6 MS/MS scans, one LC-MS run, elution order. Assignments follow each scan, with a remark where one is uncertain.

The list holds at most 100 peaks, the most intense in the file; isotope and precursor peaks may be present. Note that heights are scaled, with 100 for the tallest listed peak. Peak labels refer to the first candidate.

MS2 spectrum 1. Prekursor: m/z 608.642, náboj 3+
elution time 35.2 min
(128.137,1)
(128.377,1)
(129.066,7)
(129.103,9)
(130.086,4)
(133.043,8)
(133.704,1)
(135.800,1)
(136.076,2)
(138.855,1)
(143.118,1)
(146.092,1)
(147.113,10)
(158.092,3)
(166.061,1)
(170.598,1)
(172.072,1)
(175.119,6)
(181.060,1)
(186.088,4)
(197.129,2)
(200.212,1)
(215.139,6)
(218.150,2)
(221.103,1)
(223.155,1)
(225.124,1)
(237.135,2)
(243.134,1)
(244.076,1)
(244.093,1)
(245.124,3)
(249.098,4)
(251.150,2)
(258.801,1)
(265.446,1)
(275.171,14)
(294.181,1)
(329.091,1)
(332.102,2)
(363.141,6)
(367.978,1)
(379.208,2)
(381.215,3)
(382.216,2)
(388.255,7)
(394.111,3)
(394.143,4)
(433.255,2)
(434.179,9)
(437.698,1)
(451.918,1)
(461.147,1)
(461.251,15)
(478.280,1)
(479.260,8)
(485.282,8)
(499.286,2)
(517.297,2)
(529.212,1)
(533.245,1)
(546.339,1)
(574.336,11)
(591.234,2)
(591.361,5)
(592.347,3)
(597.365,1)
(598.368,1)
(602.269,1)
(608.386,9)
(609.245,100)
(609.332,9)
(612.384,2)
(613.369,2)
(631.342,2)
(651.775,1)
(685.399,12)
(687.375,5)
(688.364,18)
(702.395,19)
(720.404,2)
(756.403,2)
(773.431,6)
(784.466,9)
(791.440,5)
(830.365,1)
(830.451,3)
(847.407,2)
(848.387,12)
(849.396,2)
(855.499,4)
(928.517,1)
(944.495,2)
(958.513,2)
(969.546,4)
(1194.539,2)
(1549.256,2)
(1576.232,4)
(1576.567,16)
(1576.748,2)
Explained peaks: 147.113: y1+ +K, 218.150: y2+ +A, 275.171: y3+ +G, 388.255: y4+ +I, 517.297: y5+ +Q[+0.9840], 631.342: y6+ +N, 688.364: y7+ +G, 848.387: y8+ +C[+57.0215], 243.134: b2+ +EI, 479.260: b4+ +VH, 592.347: b5+ +I, 720.404: b6+ +Q, 791.440: b7+ +A, 129.103: y1-H2O+, 130.086: y1-NH3+, 225.124: b2-H2O+, 461.251: b4-H2O+, 574.336: b5-H2O+, 702.395: b6-H2O+, 773.431: b7-H2O+, 830.451: b8-H2O+, 958.513: b9-H2O+, 215.139: a2+, 129.066: AG internal, 158.092: GQ-CO internal, 172.072: GN internal, 186.088: GQ internal, 223.155: HI-CO internal, 237.135: VH internal, 244.093: NQ[+0.9840] internal, 251.150: HI internal, 332.102: C[+57.0215]GN internal, 379.208: HIQ internal, 461.147: C[+57.0215]GNQ[+0.9840] internal, 478.280: VHIQ internal, 133.043: imm C(cam), 849.396: y8+ isotope
Peptide call: EIVHIQAGQC[+57.0215]GNQ[+0.9840]IGAK
Confidence: very likely, 85%
Lower-ranked matches: EIVHIQAGQC[+57.0215]GN[+0.9840]QIGAK (long shot, 15%)
Too few site-determining ions to place the modification firmly.

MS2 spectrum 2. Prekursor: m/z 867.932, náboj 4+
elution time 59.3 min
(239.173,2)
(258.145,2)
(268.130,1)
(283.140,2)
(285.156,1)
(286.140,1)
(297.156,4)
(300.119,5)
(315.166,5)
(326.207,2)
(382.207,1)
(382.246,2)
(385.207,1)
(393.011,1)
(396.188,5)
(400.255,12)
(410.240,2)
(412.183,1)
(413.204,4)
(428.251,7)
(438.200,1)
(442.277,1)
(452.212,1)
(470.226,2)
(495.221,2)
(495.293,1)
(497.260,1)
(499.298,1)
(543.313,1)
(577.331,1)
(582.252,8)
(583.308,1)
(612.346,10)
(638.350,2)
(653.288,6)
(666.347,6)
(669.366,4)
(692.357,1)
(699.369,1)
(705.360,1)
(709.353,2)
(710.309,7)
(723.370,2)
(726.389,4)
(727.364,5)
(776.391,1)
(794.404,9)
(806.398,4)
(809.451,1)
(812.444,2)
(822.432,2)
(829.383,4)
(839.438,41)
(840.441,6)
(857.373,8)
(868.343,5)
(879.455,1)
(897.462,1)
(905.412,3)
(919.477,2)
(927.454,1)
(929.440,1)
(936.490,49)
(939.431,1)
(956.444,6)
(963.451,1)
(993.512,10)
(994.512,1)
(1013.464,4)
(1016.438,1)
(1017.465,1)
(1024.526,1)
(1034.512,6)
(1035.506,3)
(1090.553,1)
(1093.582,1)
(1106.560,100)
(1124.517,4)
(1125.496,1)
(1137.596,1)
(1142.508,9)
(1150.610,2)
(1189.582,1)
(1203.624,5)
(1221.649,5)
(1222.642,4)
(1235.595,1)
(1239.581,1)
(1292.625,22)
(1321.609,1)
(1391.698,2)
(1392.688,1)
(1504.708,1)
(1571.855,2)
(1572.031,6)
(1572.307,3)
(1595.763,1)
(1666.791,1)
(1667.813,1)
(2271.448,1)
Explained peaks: 442.277: y4+, 499.298: y5+ +G, 612.346: y6+ +P[+15.9949], 669.366: y7+ +G, 726.389: y8+ +G, 839.438: y9+ +P[+15.9949], 936.490: y10+ +P, 993.512: y11+ +G, 497.260: y11++, 1106.560: y12+ +P[+15.9949], 1235.595: y13+ +E, 1292.625: y14+ +G, 258.145: b3+ +GLS, 315.166: b4+ +G, 428.251: b5+ +L, 727.364: b8+ +P[+15.9949]GE, 897.462: b10+ +IG, 1093.582: b12+ +PV, 1150.610: b13+ +G, 1221.649: b14+ +A, 297.156: b4-H2O+, 410.240: b5-H2O+, 709.353: b8-H2O+, 822.432: b9-H2O+, 879.455: b10-H2O+, 1203.624: b14-H2O+, 400.255: a5+, 699.369: a8+, 268.130: P[+15.9949]GP internal, 283.140: GPQ internal, 286.140: VGE internal, 300.119: P[+15.9949]GE internal, 396.188: P[+15.9949]GPQ internal, 412.183: PQGE internal, 413.204: LP[+15.9949]GE internal, 438.200: P[+15.9949]GPP[+15.9949]G internal, 470.226: P[+15.9949]GEIG internal, 495.221: P[+15.9949]GPP[+15.9949]GG internal, 582.252: P[+15.9949]GPQGE internal, 840.441: y9+ isotope, 994.512: y11+ isotope, 1222.642: b14+ isotope
Peptide call: GLSGLP[+15.9949]GEIGPVGAP[+15.9949]GPQGEAGFVGEP[+15.9949]GPP[+15.9949]GGP[+15.9949]GPIGR
Confidence: likely, 65%

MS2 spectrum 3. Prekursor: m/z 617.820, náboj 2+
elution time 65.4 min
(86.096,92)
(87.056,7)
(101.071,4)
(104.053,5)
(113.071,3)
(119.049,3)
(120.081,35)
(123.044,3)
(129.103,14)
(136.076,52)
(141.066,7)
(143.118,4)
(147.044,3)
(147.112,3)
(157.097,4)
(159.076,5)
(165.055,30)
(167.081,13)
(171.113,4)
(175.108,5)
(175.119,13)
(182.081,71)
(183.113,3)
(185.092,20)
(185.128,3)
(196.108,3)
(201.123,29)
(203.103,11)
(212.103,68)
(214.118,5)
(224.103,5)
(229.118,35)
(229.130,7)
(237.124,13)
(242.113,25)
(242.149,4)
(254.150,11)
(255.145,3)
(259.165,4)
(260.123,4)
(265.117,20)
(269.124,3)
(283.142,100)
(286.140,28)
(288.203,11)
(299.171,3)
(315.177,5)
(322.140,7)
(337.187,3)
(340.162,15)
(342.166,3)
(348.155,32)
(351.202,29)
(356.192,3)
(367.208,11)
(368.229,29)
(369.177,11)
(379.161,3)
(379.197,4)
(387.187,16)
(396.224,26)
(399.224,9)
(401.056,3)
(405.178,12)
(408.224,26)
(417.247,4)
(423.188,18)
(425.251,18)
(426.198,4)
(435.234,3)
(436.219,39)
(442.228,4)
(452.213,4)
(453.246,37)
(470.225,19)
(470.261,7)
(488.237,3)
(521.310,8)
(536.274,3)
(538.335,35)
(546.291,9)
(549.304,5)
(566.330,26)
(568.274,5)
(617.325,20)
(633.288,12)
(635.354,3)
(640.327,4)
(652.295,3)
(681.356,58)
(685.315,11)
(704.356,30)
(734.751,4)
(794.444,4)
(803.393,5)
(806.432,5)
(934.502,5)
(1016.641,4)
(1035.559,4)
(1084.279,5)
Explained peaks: 182.081: y1+ +Y, 212.103: b2+ +PN, 283.142: b3+ +A, 396.224: b4+ +I, 453.246: b5+ +G, 566.330: b6+ +I, 681.356: b7+ +D, 794.444: b8+ +L, 265.117: y2-H2O+, 423.188: y4-H2O+, 536.274: y5-H2O+, 379.197: b4-NH3+, 435.234: b5-H2O+, 436.219: b5-NH3+, 549.304: b6-NH3+, 934.502: b10-H2O+, 255.145: a3+, 368.229: a4+, 425.251: a5+, 538.335: a6+, 141.066: GT-H2O internal, 143.118: IG-CO internal, 159.076: GT internal, 171.113: IG internal, 175.108: TT-CO internal, 185.092: TT-H2O internal, 185.128: AI internal, 201.123: ID-CO internal, 203.103: TT internal, 229.118: ID internal, 242.113: GTT-H2O internal, 242.149: AIG internal, 260.123: GTT internal, 286.140: GID internal, 299.171: NAI internal, 356.192: NAIG internal, 387.187: DLGT internal, 399.224: IGID internal, 86.096: imm L/I, 87.056: imm N, 136.076: imm Y
Peptide call: PNAIGIDLGTTY
Confidence: near certain, 99%

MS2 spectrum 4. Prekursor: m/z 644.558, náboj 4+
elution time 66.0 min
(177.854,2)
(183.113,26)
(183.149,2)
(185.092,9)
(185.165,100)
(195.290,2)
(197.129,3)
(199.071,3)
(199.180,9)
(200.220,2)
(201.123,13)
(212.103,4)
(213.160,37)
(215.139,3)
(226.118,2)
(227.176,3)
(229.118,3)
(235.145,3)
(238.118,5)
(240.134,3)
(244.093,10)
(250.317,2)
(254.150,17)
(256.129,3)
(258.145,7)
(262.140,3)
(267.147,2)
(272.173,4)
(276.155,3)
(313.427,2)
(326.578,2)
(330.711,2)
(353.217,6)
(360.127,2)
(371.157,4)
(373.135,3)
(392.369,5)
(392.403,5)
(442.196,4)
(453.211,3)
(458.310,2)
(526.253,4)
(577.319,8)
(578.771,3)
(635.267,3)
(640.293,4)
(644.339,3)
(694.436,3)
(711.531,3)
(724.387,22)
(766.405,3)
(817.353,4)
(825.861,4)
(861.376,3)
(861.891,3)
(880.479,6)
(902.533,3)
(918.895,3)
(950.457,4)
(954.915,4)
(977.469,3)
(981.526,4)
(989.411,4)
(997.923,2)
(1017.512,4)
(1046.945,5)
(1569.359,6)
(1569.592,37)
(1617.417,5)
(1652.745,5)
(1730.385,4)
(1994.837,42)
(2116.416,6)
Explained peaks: 276.155: y2+ +EK, 526.253: y4+ +SY, 640.293: y5+ +N, 825.861: y14++, 861.376: y15++ +A, 918.895: y16++ +D, 1994.837: y18+ +SA, 997.923: y18++, 213.160: b2+ +VI, 258.145: y2-H2O+, 817.353: y14-NH3++, 989.411: y18-NH3++, 185.165: a2+, 183.113: IS-H2O internal, 185.092: PS internal, 199.180: II-CO internal, 201.123: IS internal, 227.176: II internal, 238.118: SAP-H2O internal, 256.129: SAP internal, 371.157: PSAD internal, 442.196: PSADA internal
Peptide call: VIISAPSADAPMFVVGVNENSYEK and a calcium ion in place of two protons (+37.947 Da), position not fixed by the fragments
Confidence: toss-up, 40%

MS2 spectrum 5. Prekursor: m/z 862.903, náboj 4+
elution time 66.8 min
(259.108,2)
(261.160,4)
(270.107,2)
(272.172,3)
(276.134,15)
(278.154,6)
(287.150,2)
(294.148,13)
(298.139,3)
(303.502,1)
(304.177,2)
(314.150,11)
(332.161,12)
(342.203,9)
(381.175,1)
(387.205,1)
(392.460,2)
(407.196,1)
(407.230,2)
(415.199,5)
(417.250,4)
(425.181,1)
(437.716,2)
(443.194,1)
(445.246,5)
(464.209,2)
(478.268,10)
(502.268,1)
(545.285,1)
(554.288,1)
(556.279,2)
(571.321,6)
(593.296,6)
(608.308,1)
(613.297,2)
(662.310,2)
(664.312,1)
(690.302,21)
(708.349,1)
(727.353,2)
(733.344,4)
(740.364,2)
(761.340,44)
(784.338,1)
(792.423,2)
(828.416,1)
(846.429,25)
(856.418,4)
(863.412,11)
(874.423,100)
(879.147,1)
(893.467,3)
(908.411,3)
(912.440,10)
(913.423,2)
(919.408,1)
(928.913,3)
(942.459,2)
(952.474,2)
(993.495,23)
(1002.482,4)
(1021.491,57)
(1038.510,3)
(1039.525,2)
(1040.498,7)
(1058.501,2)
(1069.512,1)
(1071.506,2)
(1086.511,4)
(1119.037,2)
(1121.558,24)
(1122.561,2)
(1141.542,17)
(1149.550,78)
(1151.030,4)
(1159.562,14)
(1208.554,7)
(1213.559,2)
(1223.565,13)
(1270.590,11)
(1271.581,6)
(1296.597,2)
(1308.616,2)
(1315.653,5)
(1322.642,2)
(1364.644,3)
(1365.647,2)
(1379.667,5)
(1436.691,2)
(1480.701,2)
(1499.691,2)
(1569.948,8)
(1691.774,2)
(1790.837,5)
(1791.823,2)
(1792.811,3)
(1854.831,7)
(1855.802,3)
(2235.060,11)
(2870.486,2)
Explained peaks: 278.154: y2+ +MK, 478.268: y4+ +SI, 593.296: y5+ +N[+0.9840], 740.364: y6+ +F, 942.459: y8+ +TT, 1071.506: y9+ +E, 1208.554: y10+ +H, 1364.644: y12+ +GV, 1855.802: y17+, 1058.501: y19++ +FL, 304.177: b2+ +FR, 464.209: b3+ +C[+57.0215], 690.302: b5+ +PE, 761.340: b6+ +A, 381.175: b6++, 874.423: b7+ +L, 437.716: b7++, 1021.491: b8+ +F, 1149.550: b9+ +Q, 1480.701: b12+ +PSF, 1791.823: y17-CH4SO+, 919.408: y17-H2O++, 1141.542: y21-H2O++, 287.150: b2-NH3+, 856.418: b7-H2O+, 662.310: a5+, 733.344: a6+, 846.429: a7+, 993.495: a8+, 1121.558: a9+, 261.160: LF internal, 276.134: FQ internal, 298.139: PEA internal, 314.150: PSF-H2O internal, 332.161: PSF internal, 445.246: PSFL internal, 502.268: PSFLG internal, 1122.561: a9+ isotope, 1365.647: y12+ isotope, 1792.811: y17-CH4SO+ isotope
Peptide call: FRC[+57.0215]PEALFQPSFLGM[+15.9949]ESAGVHETTFN[+0.9840]SIMK
Confidence: near certain, 98%

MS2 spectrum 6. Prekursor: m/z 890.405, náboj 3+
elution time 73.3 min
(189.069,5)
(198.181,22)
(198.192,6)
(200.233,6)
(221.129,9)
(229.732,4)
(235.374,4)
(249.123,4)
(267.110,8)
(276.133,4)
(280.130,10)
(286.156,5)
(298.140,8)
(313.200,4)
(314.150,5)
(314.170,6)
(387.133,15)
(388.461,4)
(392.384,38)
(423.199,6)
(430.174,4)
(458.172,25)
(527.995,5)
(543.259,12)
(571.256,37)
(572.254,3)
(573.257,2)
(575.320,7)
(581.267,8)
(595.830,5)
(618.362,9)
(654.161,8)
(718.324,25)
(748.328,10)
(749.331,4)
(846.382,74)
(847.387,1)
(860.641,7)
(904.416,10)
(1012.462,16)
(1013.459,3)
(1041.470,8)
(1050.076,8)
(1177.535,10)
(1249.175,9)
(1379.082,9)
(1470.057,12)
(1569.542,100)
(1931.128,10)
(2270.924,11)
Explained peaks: 280.130: y2+ +FN, 748.328: y6+, 904.416: y8+ +GV, 387.133: b3+ +C[+57.0215]PE, 458.172: b4+ +A, 571.256: b5+ +L, 718.324: b6+ +F, 846.382: b7+ +Q, 1177.535: b10+ +PSF, 1041.470: y19-NH3++, 1012.462: b9-H2O+, 430.174: a4+, 543.259: a5+, 298.140: PEA internal, 314.170: EAL internal, 423.199: GVHE internal, 572.254: b5+ isotope, 573.257: b5+ 2nd isotope, 749.331: y6+ isotope, 847.387: b7+ isotope, 1013.459: b9-H2O+ isotope
Peptide call: C[+57.0215]PEALFQPSFLGMESAGVHETTFN
Confidence: very likely, 90%

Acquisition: Sample from Schistosoma mansoni. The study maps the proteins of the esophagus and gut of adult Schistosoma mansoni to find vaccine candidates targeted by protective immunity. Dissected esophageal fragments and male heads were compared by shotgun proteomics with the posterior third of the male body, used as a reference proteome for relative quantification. Sample details: material: esophageal fragment; time: adult, 45 days after mouse infection. Protease: trypsin.